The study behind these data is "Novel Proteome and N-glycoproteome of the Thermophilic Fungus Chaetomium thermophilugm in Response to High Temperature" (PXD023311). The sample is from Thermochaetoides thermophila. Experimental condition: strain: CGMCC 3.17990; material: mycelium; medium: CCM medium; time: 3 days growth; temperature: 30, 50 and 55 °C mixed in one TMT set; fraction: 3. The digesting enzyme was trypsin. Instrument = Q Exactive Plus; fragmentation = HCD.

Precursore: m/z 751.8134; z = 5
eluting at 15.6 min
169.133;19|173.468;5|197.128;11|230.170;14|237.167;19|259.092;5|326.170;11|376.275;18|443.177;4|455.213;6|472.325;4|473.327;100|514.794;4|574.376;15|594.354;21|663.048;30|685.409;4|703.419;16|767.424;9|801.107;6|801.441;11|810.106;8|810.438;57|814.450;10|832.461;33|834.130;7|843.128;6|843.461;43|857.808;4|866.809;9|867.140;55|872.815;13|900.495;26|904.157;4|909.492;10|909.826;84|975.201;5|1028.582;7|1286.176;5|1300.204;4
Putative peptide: (tmt)-VTEEAAK(tmt)PEESK(tmt)PSEEVAQPVEETPK(tmt)
Assignment confidence: 90%
Modified residues: a TMT 6/10/11-plex tag on the N-terminus, a TMT 6/10/11-plex tag on K7, a TMT 6/10/11-plex tag on K12 and a TMT 6/10/11-plex tag on K26 | Calculated mass: 3754.0336 Da | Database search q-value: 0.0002 | From protein: AMP-activated protein kinase glycogen-binding domain-containing protein (CTHT_0046280, G0S9L1) | Residues: 847-872 | Residues the ladder does not order: V1-K7, P8-K12, P13-E15, P20-V21
Peak annotations: 169.133 is int. PV-CO | 197.128 is int. PV | 230.170 is whole tag | 237.167 is y2^2 | 259.092 is int. EE | 326.170 is int. PVE | 376.275 is y1 | 443.177 is int. PEES | 455.213 is int. PVEE | 473.327 is y2 | 514.794 is y7^2 | 574.376 is y3 | 594.354 is b7^2 | 663.048 is b12^3 | 685.409 is y4-H2O | 703.419 is y4 | 767.424 is b15^3 | 810.438 is b16^3 | 814.450 is y5-H2O | 832.461 is y5 | 843.461 is b17^3 | 867.140 is b18^3 | 909.826 is b19^3 | 975.201 is b21^3 | 1028.582 is y7 | 1300.204 is b18^2